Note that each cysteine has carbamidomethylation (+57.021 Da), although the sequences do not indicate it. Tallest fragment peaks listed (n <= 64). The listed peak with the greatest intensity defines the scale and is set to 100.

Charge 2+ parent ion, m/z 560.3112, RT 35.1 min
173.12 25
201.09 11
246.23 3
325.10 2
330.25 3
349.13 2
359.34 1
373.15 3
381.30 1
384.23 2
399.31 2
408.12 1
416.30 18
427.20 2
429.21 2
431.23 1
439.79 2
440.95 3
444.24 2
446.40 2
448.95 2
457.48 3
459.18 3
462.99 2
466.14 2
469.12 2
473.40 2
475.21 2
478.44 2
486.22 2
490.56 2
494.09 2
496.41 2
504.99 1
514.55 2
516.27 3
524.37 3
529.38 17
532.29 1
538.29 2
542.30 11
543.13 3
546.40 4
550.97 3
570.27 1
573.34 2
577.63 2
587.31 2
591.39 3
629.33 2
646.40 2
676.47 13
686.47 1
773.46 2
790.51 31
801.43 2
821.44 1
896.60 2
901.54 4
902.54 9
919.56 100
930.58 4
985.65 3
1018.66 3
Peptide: TVENFLGLAR
Match confidence: 99%
Calculated monoisotopic mass: 1118.6084 Da
Precursor mass error: -0.5 ppm
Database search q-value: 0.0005
Assigned peaks: a_2 at 173.12, b_2 at 201.09, y_2 at 246.23, b_3 at 330.25, y_4 at 416.30, b_4 at 444.24, y_5 at 529.38, b_5 at 591.39, y_6 at 676.47, y_7-NH3 at 773.46, y_7 at 790.51, y_8-H2O at 901.54, y_8-NH3 at 902.54, y_8 at 919.56, y_9 at 1018.66

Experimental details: The study cultivates the Antarctic nanohaloarchaeon Candidatus Nanohaloarchaeum antarcticus and shows it depends on the haloarchaeal host Halorubrum lacusprofundi. Proteomics of an enrichment co-culture rich in the nanohaloarchaeon assessed its metabolic pathways and the very large SPEARE protein. Protein from one culture was separated by gel electrophoresis into molecular-weight slices, and each slice was analysed. Cell pellet bead-beaten in RIPA buffer; proteins separated on 3-8% Tris-acetate gel, silver-stained, sliced by size range, reduced, alkylated, trypsin-digested in gel; nanoLC-MS/MS on Orbitrap Fusion Lumos. Recorded for this sample: run type: fraction series; organism: Candidatus Nanohaloarchaeum antarcticus with Halorubrum lacusprofundi (enrichment co-culture); material: cells (whole cell protein extract); extract: SDS-PAGE gel slice, in-gel trypsin digest; fraction: gel slice 175-315 kDa. Cleaved with trypsin. Mass spectrometer: Orbitrap Fusion Lumos. Fragments were measured at unit resolution, so match them within 0.5 m/z.